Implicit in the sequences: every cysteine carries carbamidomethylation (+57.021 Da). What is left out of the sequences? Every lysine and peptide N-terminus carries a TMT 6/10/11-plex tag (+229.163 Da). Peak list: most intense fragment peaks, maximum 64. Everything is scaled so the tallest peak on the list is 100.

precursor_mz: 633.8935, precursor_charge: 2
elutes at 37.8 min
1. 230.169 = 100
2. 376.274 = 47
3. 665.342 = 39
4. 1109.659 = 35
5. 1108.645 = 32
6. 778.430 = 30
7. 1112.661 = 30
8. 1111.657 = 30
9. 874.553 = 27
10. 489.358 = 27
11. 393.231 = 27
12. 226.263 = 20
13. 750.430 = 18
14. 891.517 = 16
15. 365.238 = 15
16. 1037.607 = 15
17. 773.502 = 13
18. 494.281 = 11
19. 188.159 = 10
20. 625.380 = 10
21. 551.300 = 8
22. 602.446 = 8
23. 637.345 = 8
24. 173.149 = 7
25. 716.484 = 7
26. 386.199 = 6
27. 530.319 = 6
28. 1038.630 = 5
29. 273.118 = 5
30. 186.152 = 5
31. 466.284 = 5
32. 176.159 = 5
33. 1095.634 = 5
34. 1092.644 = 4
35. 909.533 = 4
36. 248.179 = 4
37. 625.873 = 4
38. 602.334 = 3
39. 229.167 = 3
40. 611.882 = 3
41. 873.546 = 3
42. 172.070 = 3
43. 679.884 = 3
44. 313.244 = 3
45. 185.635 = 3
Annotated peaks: y1 +K at 376.274 | y2 +I at 489.358 | y3 +I at 602.446 | y4 +N at 716.484 | y5 +G at 773.502 | y6 +T at 874.553 | b1 +Y at 393.231 | b2 +T at 494.281 | b3 +G at 551.300 | b4 +N at 665.342 | b5 +I at 778.430 | b6 +I at 891.517 | a1 at 365.238 | a2 at 466.284 | a4 at 637.345 | a5 at 750.430 | parent-NH3++ at 625.380 | GN internal at 172.070 | TGN internal at 273.118 | TGNI internal at 386.199 | whole tag at 230.169
Putative IDs:
  YTGNIIK (confidence 99%)
Calculated monoisotopic mass: 1265.7749 Da; Mass error: -1.9 ppm; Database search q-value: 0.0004; From protein: Serine palmitoyltransferase 2 (SPTLC2, O15270); Location: 162-168; Species: Homo sapiens; Measured neutral mass: 1265.772 Da; Order taken from the database: none

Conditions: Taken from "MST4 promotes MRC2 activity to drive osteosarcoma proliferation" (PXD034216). The biological material was derived from Homo sapiens. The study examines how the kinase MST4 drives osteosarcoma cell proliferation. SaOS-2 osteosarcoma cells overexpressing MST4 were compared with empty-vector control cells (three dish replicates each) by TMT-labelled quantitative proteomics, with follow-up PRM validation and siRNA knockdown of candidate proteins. Conditions of this sample: strain: SaOS-2; material: osteosarcoma cells; tmt mix: MST4 overexpression and empty vector control, three replicates each. Enzymatic digestion was performed using trypsin. The instrument was Orbitrap Fusion, and the fragmentation method was HCD.